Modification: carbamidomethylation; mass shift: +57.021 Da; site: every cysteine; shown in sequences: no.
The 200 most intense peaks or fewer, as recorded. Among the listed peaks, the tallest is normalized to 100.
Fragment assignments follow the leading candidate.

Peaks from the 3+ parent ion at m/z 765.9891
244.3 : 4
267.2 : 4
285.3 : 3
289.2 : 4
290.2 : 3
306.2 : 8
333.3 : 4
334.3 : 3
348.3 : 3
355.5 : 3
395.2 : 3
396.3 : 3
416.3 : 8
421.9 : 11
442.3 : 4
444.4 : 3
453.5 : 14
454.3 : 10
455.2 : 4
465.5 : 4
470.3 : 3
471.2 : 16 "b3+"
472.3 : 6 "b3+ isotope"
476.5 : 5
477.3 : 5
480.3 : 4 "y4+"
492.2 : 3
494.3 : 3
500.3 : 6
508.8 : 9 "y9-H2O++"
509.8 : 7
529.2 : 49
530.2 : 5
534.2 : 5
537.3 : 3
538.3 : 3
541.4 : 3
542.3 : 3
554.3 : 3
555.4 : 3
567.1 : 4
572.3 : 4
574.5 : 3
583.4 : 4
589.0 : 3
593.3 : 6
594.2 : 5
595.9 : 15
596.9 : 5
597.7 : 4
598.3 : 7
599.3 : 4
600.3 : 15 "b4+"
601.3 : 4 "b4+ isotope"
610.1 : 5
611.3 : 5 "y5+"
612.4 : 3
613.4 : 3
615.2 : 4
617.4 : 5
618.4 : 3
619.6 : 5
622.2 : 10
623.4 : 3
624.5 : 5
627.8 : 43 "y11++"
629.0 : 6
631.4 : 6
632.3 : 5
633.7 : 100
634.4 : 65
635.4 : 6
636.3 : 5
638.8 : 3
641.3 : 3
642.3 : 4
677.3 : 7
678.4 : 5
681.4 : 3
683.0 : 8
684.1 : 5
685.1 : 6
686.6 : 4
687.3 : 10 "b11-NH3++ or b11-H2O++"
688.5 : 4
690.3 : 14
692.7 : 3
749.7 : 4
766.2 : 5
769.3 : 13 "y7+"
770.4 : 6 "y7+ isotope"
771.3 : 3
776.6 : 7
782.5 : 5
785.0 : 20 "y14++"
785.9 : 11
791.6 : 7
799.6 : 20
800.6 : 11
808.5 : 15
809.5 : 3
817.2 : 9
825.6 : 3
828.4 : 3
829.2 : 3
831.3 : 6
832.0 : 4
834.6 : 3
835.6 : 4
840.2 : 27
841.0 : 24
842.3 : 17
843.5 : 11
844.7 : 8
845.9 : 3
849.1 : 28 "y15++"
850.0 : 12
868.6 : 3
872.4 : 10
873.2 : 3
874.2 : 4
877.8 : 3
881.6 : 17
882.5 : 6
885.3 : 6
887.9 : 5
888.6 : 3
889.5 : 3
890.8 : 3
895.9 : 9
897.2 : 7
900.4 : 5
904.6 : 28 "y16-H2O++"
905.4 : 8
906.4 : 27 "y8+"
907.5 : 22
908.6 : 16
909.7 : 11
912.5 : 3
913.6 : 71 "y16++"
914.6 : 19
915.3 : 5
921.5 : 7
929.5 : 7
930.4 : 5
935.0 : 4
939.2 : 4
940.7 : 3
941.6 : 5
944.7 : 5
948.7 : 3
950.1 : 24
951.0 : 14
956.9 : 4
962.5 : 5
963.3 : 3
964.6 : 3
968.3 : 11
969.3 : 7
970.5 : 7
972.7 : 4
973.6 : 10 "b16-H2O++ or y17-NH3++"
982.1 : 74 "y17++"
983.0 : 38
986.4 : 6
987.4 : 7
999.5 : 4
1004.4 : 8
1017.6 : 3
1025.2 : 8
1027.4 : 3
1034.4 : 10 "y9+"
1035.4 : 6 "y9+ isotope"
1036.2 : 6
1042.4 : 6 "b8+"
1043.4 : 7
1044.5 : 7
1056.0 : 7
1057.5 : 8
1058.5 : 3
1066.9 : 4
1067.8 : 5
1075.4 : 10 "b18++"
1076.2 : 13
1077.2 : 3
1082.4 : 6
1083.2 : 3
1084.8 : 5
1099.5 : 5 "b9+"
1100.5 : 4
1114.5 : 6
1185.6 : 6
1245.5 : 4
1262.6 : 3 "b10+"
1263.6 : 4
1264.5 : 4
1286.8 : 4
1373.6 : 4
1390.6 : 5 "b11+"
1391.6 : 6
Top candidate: WFHEQANEGYQHASMM[Oxidation]GEK, probability 60%; alternatively WFHEQANEGYQHASM[Oxidation]MGEK, probability 35%
Positional isomers that this scan does not fully resolve.
Source protein: Bacterioferritin (B9G79_11270, A0A1Z3N9G4) | Taxon: Bdellovibrio bacteriovorus

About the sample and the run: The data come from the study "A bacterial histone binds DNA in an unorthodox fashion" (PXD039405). Experimental condition: organism: Bdellovibrio bacteriovorus; material: cells; extract: sucrose gradient top fraction (soluble cytosolic proteins); method: LTQ Orbitrap Velos, CID, 120 min stepped gradient. Proteins were digested with trypsin. Spectra were acquired by CID fragmentation. The fragment scans are low resolution (about ±0.5 m/z).